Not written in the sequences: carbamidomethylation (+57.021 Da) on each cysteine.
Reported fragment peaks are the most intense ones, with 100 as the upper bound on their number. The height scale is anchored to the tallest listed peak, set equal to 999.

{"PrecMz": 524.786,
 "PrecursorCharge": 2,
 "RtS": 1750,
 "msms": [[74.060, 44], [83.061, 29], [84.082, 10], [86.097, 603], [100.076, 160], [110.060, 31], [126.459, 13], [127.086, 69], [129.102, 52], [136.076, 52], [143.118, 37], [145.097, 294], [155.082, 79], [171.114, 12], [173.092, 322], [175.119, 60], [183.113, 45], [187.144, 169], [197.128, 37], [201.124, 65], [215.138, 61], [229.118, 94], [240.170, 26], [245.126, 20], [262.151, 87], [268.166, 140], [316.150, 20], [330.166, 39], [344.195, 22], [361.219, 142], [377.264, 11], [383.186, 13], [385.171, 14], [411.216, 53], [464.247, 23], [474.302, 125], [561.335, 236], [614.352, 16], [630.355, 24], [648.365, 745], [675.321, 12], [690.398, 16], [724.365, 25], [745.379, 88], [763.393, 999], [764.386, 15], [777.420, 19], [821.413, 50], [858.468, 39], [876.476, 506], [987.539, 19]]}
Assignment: ATLDSSIVSR
Posterior probability: 99%
PTMs: none | Explained intensity: 87% | Bonds covered: 8 of 9 | Protein's organism: Sordaria macrospora | Observed mass: 1047.557 Da | Cleavage: one end was not made by the enzyme
Annotation: immonium T = 74.060; immonium L/I = 86.097; a2 = 145.097; b2-H2O = 155.082; b2 = 173.092; y1 = 175.119; int SI-H2O = 183.113; int TL-CO = 187.144; int TL-H2O = 197.128; int SI = 201.124; int TL = 215.138; int LD = 229.118; y2-NH3 = 245.126; y2 = 262.151; b3-H2O = 268.166; int LDS = 316.150; int TLD = 330.166; y3-NH3 = 344.195; y3 = 361.219; y4 = 474.302; y5 = 561.335; y6-H2O = 630.355; y6 = 648.365; y7-H2O = 745.379; y7 = 763.393; y8-H2O = 858.468; y8 = 876.476

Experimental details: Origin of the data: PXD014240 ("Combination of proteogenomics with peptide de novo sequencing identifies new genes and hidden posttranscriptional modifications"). Sample: Sordaria macrospora. Sample details: strain: R19027 (wild type); genotype: wild type; genome: PRJNA391581; material: mycelium; time: 7 days; medium: BMM liquid medium; method: trypsin digestion, pH 8. Proteolysis was carried out with trypsin.